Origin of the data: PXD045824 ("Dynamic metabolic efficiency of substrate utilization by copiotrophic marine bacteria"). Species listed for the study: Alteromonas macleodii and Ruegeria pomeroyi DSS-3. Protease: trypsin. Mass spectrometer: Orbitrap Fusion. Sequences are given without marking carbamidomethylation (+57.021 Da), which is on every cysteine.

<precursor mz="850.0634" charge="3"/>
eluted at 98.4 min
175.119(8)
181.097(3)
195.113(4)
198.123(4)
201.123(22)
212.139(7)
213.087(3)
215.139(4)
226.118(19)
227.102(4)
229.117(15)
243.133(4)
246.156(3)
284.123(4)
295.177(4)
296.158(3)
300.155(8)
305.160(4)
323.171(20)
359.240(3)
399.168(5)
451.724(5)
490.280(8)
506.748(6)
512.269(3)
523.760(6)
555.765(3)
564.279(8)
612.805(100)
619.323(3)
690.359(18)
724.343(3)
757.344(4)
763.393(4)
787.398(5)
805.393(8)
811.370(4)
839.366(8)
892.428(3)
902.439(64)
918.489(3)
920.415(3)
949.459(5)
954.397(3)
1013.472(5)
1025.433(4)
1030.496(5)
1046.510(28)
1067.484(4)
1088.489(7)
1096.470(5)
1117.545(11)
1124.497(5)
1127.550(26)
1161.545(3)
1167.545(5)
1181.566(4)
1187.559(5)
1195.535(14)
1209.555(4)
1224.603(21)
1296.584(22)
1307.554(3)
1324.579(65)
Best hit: DLAADDRYFGAEPPQPDAEMLAR (99%)
Modifications: none; Chemical formula: C110H166N30O38S; Precursor error: -0.6 ppm; Intensity explained: 77%; Bond coverage: 18 of 22; From protein: Lipoprotein, putative (SPO1320, Q5LTU2); Protein's organism: Ruegeria pomeroyi; Order not shown by the fragments: D1-L2, A4-R7
Assigned peaks:
  612.81 y11²⁺
  1324.58 b12
  902.44 y8
  1127.55 y10
  201.12 a2
  1296.58 a12
  1224.60 y11
  323.17 internal PPQ
  226.12 internal PQ
  690.36 y6
  229.12 b2
  1195.54 b11
  564.28 y10²⁺
  175.12 y1
  300.16 b3
  805.39 y7
  490.28 y4
  506.75 y9-H2O²⁺
  1030.50 y9
  1124.50 b10
  1167.55 a11
  1013.47 y9-NH3
  451.72 y8²⁺
  195.11 internal PP
  284.12 internal PDA
  198.12 internal PQ-CO
  1067.48 b9
  757.34 b7
  227.10 internal EP
  246.16 y2
  213.09 internal PD
  555.77 y10-NH3²⁺
  920.42 b8
  1307.55 b12-NH3
  359.24 y3
  619.32 y5
Likely also present: IYQAETVLPTMSVAPGESAEVTTR, charge 3, m/z 850.76; its peaks: y7 763.39, b8 918.49, y9 949.46, y10 1046.51, y11 1117.55